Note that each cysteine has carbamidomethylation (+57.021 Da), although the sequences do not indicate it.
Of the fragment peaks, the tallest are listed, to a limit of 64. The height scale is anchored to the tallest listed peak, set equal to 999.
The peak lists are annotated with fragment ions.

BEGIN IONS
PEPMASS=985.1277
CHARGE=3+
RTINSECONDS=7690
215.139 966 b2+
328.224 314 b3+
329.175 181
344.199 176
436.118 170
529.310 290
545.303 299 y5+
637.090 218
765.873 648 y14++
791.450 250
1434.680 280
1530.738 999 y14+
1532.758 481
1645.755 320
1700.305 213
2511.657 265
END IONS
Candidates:
* TLLACGVDTCFANPGTSEMHFVAALDR (confidence 60%)
Neutral mass: 2952.361 Da

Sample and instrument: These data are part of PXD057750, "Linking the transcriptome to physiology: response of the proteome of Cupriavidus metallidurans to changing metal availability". The sample originates from Cupriavidus metallidurans CH34. The protease here was trypsin. Spectra were acquired by HCD fragmentation; the instrument was Orbitrap Exploris 480.